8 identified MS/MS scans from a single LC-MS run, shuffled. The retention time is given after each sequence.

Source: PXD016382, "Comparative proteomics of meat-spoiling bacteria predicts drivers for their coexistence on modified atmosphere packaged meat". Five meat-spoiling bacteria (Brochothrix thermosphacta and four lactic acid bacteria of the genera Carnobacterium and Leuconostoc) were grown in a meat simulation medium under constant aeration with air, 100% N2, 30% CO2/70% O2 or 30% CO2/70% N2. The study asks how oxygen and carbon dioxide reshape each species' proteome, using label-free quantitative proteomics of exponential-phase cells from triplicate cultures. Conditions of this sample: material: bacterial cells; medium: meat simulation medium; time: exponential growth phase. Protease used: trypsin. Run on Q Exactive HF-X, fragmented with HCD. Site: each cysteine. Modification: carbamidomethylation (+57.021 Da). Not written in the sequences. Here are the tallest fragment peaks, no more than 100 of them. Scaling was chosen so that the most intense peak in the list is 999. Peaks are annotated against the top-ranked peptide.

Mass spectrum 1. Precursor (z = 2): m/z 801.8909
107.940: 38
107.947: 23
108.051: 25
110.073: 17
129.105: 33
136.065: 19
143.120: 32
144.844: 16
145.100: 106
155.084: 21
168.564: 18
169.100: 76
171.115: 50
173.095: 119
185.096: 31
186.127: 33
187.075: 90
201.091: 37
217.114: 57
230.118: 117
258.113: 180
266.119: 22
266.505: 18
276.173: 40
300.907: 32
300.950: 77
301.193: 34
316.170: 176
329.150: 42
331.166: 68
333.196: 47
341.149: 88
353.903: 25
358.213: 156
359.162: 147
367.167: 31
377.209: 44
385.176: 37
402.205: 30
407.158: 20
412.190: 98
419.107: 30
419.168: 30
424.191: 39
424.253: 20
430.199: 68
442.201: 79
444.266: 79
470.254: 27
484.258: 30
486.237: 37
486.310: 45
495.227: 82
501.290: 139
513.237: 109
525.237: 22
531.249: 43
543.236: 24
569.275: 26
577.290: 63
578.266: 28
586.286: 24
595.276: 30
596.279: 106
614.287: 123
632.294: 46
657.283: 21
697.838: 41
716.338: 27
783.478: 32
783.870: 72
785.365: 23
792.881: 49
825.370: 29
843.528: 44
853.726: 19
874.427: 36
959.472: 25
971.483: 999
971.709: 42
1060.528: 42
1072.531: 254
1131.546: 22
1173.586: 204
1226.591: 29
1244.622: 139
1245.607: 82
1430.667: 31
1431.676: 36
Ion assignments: 377.209 = y3 +TEK, 577.290 = y5 +AE, 874.427 = y8 +APE, 971.483 = y9 +P, 1072.531 = y10 +T, 1173.586 = y11 +T, 1244.622 = y12 +A, 173.095 = b2 +TA, 230.118 = b3 +G, 359.162 = b4 +E, 430.199 = b5 +A, 531.249 = b6 +T, 632.294 = b7 +T, 129.105 = y1-H2O, 155.084 = b2-H2O, 341.149 = b4-H2O, 412.190 = b5-H2O, 513.237 = b6-H2O, 614.287 = b7-H2O, 145.100 = a2, 331.166 = a4, 402.205 = a5, 792.881 = parent-H2O++, 169.100 = internal PA, 187.075 = internal GE, 201.091 = internal EA, 258.113 = internal AGE, 329.150 = internal AGEA, 657.283 = internal PEAETE
Top candidate: TAGEATTPAPEAETEK
Confidence: very high, 99%
Eluted at 28.2 min

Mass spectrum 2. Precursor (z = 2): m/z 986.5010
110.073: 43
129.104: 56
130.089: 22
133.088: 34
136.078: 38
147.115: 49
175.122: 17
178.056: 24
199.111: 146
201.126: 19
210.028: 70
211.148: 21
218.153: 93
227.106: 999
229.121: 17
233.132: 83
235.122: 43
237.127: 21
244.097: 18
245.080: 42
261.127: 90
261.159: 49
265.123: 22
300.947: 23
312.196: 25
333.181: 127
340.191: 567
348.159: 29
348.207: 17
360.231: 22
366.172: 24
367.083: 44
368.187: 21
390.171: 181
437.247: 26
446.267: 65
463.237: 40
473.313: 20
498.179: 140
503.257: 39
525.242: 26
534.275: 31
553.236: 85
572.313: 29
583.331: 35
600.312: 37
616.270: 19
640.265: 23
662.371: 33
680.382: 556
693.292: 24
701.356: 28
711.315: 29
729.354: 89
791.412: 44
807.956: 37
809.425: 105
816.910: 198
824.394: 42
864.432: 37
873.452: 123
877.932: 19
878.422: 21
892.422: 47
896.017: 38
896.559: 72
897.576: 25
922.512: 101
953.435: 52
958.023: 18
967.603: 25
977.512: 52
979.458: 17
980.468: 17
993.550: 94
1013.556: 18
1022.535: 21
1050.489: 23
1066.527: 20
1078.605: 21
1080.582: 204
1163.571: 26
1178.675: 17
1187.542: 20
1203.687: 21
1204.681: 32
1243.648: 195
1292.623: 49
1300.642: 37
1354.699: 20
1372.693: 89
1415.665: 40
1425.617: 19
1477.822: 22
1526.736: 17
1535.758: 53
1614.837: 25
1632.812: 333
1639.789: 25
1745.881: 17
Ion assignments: 147.115 = y1 +K, 218.153 = y2 +A, 333.181 = y3 +D, 446.267 = y4 +I, 583.331 = y5 +H, 680.382 = y6 +P, 809.425 = y7 +E, 922.512 = y8 +L, 993.550 = y9 +A, 1080.582 = y10 +S, 1243.648 = y11 +Y, 1372.693 = y12 +E, 1535.758 = y13 +Y, 1632.812 = y14 +P, 816.910 = y14++, 873.452 = y15++ +L, 227.106 = b2 +PE, 340.191 = b3 +L, 437.247 = b4 +P, 600.312 = b5 +Y, 729.354 = b6 +E, 892.422 = b7 +Y, 979.458 = b8 +S, 1050.489 = b9 +A, 1163.571 = b10 +L, 1292.623 = b11 +E, 1526.736 = b13 +PH, 877.932 = b15++ +ID, 129.104 = y1-H2O, 130.089 = y1-NH3, 201.126 = y2-NH3, 662.371 = y6-H2O, 791.412 = y7-H2O, 199.111 = a2, 312.196 = a3, 572.313 = a5, 701.356 = a6, 864.432 = a7, 211.148 = internal LP, 229.121 = internal ID, 233.132 = internal PY-CO, 235.122 = internal PH, 261.127 = internal PY, 348.207 = internal PHI, 390.171 = internal PYE, 463.237 = internal PHID, 503.257 = internal ELPY, 534.275 = internal PHIDA, 553.236 = internal PYEY, 110.073 = H immonium, 136.078 = Y immonium, 980.468 = b8 isotope
Top candidate: PELPYEYSALEPHIDAK
Confidence: very high, 99%
Eluted at 57.4 min

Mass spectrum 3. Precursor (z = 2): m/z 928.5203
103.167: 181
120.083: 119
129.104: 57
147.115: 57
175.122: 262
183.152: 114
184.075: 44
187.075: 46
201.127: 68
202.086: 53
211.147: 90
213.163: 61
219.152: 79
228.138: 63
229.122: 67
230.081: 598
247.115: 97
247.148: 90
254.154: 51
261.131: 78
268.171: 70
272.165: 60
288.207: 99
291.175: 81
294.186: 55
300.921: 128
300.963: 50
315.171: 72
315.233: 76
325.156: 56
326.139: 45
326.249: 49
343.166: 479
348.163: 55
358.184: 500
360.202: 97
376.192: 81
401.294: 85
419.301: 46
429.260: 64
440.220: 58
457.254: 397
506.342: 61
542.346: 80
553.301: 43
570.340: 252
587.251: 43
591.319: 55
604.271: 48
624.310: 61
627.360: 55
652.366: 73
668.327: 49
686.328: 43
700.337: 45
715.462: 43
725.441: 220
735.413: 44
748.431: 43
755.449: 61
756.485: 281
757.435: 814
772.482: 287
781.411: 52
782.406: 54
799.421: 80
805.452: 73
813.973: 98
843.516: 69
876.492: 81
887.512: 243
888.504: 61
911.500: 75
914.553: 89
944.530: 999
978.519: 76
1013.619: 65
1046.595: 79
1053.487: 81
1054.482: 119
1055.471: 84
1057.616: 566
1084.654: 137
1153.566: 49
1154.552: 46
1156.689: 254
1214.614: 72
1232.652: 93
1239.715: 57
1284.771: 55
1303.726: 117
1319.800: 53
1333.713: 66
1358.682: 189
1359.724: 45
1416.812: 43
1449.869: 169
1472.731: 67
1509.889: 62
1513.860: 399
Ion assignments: 175.122 = y1 +R, 288.207 = y2 +I, 401.294 = y3 +I, 715.462 = y6 +SNL, 772.482 = y7 +G, 887.512 = y8 +N[Deamidated], 944.530 = y9 +G, 1057.616 = y10 +L, 1156.689 = y11 +V, 1303.726 = y12 +M[Oxidation], 652.366 = y12++, 1416.812 = y13 +L, 1513.860 = y14 +P, 757.435 = y14++, 813.973 = y15++ +I, 230.081 = b2 +ND, 343.166 = b3 +I, 440.220 = b4 +P, 553.301 = b5 +L, 700.337 = b6 +M[Oxidation], 799.421 = b7 +V, 755.449 = y7-NH3, 1449.869 = y14-CH4SO, 725.441 = y14-CH4SO++, 748.431 = y14-H2O++, 325.156 = b3-H2O, 326.139 = b3-NH3, 735.413 = b7-CH4SO, 202.086 = a2, 315.171 = a3, 183.152 = internal IP-CO, 201.127 = internal DI-CO, 211.147 = internal IP, 213.163 = internal VL, 228.138 = internal NL, 229.122 = internal DI, 247.115 = internal M[Oxidation]V, 261.131 = internal LM[Oxidation], 358.184 = internal PLM[Oxidation], 360.202 = internal LM[Oxidation]V, 457.254 = internal PLM[Oxidation]V, 570.340 = internal PLM[Oxidation]VL, 627.360 = internal PLM[Oxidation]VLG
Top candidate: NDIPLM[Oxidation]VLGN[Deamidated]GSNLIIR
Confidence: very high, 99%
Eluted at 60.0 min

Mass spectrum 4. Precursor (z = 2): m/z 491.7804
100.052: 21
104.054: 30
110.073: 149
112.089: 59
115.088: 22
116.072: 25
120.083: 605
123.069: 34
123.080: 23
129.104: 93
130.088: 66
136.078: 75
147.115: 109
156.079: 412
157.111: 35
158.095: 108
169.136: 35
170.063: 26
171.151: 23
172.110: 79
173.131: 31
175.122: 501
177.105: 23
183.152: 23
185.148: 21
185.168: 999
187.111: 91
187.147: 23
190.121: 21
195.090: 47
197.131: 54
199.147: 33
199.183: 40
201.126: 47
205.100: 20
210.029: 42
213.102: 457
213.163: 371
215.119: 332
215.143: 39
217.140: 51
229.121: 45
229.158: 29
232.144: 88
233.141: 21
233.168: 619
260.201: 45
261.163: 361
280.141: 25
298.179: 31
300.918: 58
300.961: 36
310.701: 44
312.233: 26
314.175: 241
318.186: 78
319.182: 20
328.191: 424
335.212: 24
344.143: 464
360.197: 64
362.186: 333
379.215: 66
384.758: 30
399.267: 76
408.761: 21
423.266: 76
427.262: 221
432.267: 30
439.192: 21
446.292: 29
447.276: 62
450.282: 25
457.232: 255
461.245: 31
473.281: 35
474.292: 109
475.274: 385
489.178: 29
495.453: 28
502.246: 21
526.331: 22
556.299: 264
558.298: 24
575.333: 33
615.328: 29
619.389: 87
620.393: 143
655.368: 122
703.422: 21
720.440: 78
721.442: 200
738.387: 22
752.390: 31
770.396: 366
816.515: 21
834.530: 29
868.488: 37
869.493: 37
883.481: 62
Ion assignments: 156.079 = y1 +H, 213.102 = y2 +G, 344.143 = y3 +M, 457.232 = y4 +I, 229.121 = y4++, 556.299 = y5 +V, 655.368 = y6 +V, 770.396 = y7 +D, 883.481 = y8 +L, 213.163 = b2 +VL, 328.191 = b3 +D, 427.262 = b4 +V, 526.331 = b5 +V, 195.090 = y2-H2O, 752.390 = y7-H2O, 185.168 = a2, 399.267 = a4, 312.233 = internal VVI, 314.175 = internal DVV, 104.054 = M immonium, 110.073 = H immonium
Top candidate: VLDVVIMGH
Confidence: very high, 99%
Eluted at 51.4 min

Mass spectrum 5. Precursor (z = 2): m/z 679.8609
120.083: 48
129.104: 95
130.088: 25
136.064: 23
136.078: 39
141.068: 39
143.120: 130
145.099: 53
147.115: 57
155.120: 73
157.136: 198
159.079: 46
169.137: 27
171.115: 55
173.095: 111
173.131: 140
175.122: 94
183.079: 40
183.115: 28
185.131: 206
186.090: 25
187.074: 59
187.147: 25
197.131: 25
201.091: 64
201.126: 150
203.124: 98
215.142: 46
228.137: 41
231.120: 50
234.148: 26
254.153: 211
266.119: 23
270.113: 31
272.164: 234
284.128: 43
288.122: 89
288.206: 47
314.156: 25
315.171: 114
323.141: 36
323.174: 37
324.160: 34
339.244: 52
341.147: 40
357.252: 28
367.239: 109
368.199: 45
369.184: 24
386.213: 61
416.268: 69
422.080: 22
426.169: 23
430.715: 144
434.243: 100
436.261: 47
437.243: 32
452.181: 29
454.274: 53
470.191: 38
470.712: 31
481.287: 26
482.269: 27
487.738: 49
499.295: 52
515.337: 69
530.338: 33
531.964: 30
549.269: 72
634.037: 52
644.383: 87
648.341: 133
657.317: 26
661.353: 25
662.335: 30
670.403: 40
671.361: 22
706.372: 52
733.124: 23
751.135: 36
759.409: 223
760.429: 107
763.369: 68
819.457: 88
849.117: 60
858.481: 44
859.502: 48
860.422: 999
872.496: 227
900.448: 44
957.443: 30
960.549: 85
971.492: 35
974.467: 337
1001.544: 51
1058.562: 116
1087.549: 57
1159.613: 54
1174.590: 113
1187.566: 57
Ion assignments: 175.122 = y1 +R, 434.243 = y4 +TAS, 549.269 = y5 +D, 648.341 = y6 +V, 763.369 = y7 +D, 860.422 = y8 +P, 430.715 = y8++, 974.467 = y9 +N, 487.738 = y9++, 1087.549 = y10 +L, 1174.590 = y11 +S, 185.131 = b2 +AL, 272.164 = b3 +S, 499.295 = b5 +LN, 957.443 = y9-NH3, 254.153 = b3-H2O, 367.239 = b4-H2O, 481.287 = b5-H2O, 482.269 = b5-NH3, 157.136 = a2, 141.068 = internal AS-H2O, 145.099 = internal TA-CO, 159.079 = internal AS, 173.095 = internal TA, 173.131 = internal LS-CO, 183.115 = internal LS-H2O, 201.126 = internal LS, 228.137 = internal LN, 270.113 = internal DTA-H2O, 288.122 = internal DTA, 315.171 = internal SLN
Top candidate: ALSLNPDVDTASR
Confidence: very high, 99%
Eluted at 42.7 min

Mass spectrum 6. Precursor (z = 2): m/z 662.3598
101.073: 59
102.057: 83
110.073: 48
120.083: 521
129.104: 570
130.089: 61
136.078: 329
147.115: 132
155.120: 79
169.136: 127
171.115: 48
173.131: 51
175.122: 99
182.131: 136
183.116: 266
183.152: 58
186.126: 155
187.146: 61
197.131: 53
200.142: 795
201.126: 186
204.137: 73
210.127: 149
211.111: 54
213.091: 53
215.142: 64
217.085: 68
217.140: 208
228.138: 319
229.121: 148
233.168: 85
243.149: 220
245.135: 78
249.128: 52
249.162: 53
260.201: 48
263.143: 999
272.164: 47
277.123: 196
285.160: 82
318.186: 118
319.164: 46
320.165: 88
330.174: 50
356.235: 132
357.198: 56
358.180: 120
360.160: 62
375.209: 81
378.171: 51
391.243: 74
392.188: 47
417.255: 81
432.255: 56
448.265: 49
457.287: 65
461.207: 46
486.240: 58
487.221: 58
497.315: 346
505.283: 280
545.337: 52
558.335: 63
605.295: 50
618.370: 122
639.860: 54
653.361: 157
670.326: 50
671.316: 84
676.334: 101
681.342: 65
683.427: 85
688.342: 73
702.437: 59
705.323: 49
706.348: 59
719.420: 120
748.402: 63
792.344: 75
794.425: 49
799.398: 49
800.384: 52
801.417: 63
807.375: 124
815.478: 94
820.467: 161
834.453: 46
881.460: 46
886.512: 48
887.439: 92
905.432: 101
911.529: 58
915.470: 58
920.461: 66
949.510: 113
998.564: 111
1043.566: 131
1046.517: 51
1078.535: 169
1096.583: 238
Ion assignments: 263.143 = y2 +PF, 391.243 = y3 +K, 448.265 = y4 +G, 505.283 = y5 +G, 618.370 = y6 +L, 719.420 = y7 +T, 820.467 = y8 +T, 949.510 = y9 +E, 1096.583 = y10 +F, 228.138 = b2 +QV, 375.209 = b3 +F, 605.295 = b5 +ET, 706.348 = b6 +T, 210.127 = b2-H2O, 211.111 = b2-NH3, 357.198 = b3-H2O, 358.180 = b3-NH3, 486.240 = b4-H2O, 487.221 = b4-NH3, 688.342 = b6-H2O, 915.470 = b9-H2O, 1043.566 = b10-H2O, 101.073 = a1, 200.142 = a2, 653.361 = parent-H2O++, 171.115 = internal LG, 186.126 = internal GK, 187.146 = internal TL-CO, 197.131 = internal TL-H2O, 215.142 = internal TL, 243.149 = internal GGK, 249.128 = internal FE-CO, 272.164 = internal TLG, 277.123 = internal FE, 356.235 = internal LGGK, 360.160 = internal FET-H2O, 378.171 = internal FET, 102.057 = E immonium, 120.083 = F immonium
Top candidate: QVFETTLGGKPF
Confidence: very high, 99%
Eluted at 51.3 min

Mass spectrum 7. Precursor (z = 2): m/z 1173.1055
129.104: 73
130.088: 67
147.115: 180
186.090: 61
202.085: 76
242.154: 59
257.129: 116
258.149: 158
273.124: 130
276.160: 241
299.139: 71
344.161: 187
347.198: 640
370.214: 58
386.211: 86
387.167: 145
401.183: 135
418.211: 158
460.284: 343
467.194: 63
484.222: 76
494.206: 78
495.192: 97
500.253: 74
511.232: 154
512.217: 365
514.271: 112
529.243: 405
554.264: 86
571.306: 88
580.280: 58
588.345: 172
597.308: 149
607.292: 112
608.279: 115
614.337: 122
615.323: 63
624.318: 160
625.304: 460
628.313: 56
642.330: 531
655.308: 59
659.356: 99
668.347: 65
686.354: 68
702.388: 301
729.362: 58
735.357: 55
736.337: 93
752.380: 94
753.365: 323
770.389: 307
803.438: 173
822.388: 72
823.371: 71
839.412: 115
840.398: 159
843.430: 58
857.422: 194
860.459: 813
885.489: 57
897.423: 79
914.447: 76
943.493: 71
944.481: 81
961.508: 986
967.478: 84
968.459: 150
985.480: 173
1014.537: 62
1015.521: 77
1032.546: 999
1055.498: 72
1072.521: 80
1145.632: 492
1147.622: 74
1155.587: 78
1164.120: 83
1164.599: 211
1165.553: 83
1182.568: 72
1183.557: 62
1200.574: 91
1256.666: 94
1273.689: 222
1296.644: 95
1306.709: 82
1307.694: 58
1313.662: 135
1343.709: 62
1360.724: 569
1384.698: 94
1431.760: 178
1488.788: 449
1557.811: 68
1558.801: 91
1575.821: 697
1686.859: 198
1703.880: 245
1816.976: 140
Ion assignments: 147.115 = y1 +K, 276.160 = y2 +E, 347.198 = y3 +A, 460.284 = y4 +L, 588.345 = y5 +Q, 702.388 = y6 +N, 803.438 = y7 +T, 860.459 = y8 +G, 961.508 = y9 +T, 1032.546 = y10 +A, 1145.632 = y11 +L, 1273.689 = y12 +Q, 1360.724 = y13 +S, 1431.760 = y14 +A, 1488.788 = y15 +G, 1575.821 = y16 +S, 1703.880 = y17 +Q, 1816.976 = y18 +L, 257.129 = b3 +AAN, 344.161 = b4 +S, 401.183 = b5 +G, 529.243 = b6 +Q, 642.330 = b7 +L, 770.389 = b8 +Q, 857.422 = b9 +S, 914.447 = b10 +G, 985.480 = b11 +A, 1072.521 = b12 +S, 1200.574 = b13 +Q, 1313.662 = b14 +L, 1384.698 = b15 +A, 129.104 = y1-H2O, 130.088 = y1-NH3, 258.149 = y2-H2O, 843.430 = y8-NH3, 943.493 = y9-H2O, 944.481 = y9-NH3, 1014.537 = y10-H2O, 1015.521 = y10-NH3, 1256.666 = y12-NH3, 1343.709 = y13-NH3, 1557.811 = y16-H2O, 1558.801 = y16-NH3, 1686.859 = y17-NH3, 511.232 = b6-H2O, 512.217 = b6-NH3, 624.318 = b7-H2O, 625.304 = b7-NH3, 752.380 = b8-H2O, 753.365 = b8-NH3, 839.412 = b9-H2O, 840.398 = b9-NH3, 897.423 = b10-NH3, 967.478 = b11-H2O, 968.459 = b11-NH3, 1055.498 = b12-NH3, 1182.568 = b13-H2O, 1183.557 = b13-NH3, 1296.644 = b14-NH3, 614.337 = a7, 1164.599 = parent-NH3++, 186.090 = internal AN, 202.085 = internal NS, 242.154 = internal QL, 273.124 = internal ANS, 370.214 = internal QLQ, 386.211 = internal SGQL, 387.167 = internal NSGQ
Top candidate: AANSGQLQSGASQLATGTNQLAEK
Confidence: very high, 99%
Eluted at 42.2 min

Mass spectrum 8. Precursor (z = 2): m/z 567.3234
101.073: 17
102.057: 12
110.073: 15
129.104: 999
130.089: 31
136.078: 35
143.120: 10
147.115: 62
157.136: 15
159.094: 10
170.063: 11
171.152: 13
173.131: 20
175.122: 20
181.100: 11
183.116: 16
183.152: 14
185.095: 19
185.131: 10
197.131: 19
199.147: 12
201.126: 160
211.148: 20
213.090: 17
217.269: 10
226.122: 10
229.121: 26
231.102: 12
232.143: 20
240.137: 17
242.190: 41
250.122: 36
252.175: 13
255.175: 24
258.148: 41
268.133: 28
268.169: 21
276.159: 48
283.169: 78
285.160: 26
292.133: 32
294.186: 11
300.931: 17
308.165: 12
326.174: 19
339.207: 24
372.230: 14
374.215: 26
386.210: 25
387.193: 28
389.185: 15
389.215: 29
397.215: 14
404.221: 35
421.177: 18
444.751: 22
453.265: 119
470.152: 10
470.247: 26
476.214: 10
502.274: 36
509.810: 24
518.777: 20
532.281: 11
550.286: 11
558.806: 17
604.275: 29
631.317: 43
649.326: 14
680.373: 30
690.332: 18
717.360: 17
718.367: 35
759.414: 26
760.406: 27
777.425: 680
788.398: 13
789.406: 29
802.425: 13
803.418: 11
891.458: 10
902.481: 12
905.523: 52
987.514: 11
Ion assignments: 147.115 = y1 +K, 276.159 = y2 +E, 404.221 = y3 +Q, 680.373 = y5 +LY, 777.425 = y6 +P, 389.215 = y6++, 905.523 = y7 +K, 453.265 = y7++, 509.810 = y8++ +L, 229.121 = b2 +DL, 129.104 = y1-H2O, 130.089 = y1-NH3, 258.148 = y2-H2O, 386.210 = y3-H2O, 387.193 = y3-NH3, 759.414 = y6-H2O, 760.406 = y6-NH3, 444.751 = y7-NH3++, 339.207 = b3-H2O, 201.126 = a2, 558.806 = parent-NH3++, 183.152 = internal PL-CO, 211.148 = internal PL, 242.190 = internal LK, 292.133 = internal YQ, 374.215 = internal PLY, 421.177 = internal YQE, 502.274 = internal PLYQ, 631.317 = internal PLYQE, 101.073 = Q immonium, 102.057 = E immonium, 136.078 = Y immonium
Top candidate: DLKPLYQEK
Confidence: very high, 99%
Eluted at 35.3 min